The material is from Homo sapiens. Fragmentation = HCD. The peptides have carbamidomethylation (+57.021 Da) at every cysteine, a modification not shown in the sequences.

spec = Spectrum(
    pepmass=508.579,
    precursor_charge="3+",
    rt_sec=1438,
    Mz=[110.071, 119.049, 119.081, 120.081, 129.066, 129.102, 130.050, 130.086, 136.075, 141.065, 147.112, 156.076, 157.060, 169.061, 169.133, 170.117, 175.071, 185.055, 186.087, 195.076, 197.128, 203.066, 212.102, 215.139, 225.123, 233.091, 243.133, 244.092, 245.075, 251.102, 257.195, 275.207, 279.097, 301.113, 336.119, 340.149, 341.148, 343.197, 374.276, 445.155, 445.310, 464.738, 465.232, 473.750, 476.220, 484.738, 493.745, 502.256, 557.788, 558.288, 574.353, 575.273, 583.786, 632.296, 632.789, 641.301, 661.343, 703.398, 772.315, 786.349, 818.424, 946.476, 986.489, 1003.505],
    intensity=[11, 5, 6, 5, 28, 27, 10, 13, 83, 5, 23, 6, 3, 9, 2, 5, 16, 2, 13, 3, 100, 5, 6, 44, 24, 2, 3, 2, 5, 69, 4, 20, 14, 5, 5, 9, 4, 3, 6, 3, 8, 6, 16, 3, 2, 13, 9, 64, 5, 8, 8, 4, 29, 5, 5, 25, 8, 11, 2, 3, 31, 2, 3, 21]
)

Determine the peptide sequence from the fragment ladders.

The precursor ion (m/z 508.579, charge 3+) has a neutral mass of 1522.715 Da.

y series | from C-terminus | start H2O + H+ (19.018):
y1 147.112: +128.094 = K
y2 275.207: +128.095 = K
y3 374.276: +99.069 = V
y4 445.310: +71.034 = A
y5 574.353: +129.043 = E
y6 703.398: +129.045 = E
y7 818.424: +115.026 = D
y8 946.476: +128.052 = Q
y9 1003.505: +57.029 = G
From the final y ion to the whole peptide (MH+): 520.22 = an unassigned stretch

Combined: <gap 520.22>GQDEEAVKK. These steps give only the mass of each gap.

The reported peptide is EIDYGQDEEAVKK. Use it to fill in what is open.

- EIDY: calculated 520.217, observed 520.22
Its calculated mass is 1522.715 Da, and the precursor gives 1522.715.

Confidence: 99%
Identified fragments: 129.102 y1-H2O+, 130.086 y1-NH3+, 136.075 imm. Y, 147.112 y1+, 186.087 int(GQ), 215.139 a2+, 225.123 b2-H2O+, 243.133 b2+, 244.092 int(QD), 245.075 int(DE), 251.102 int(DY-CO), 257.195 y2-H2O+, 275.207 y2+, 279.097 int(DY), 301.113 int(GQD), 336.119 int(DYG), 340.149 b3-H2O+, 343.197 y6-H2O++, 374.276 y3+, 445.155 int(DEEA), 445.310 y4+, 464.738 y8-H2O++, 465.232 y8-NH3++, 473.750 y8++, 493.745 y9-NH3++, 502.256 y9++, 574.353 y5+, 575.273 y10-NH3++, 583.786 y10++, 632.296 y11-H2O++, 632.789 y11-NH3++, 641.301 y11++, 703.398 y6+, 818.424 y7+, 946.476 y8+, 1003.505 y9+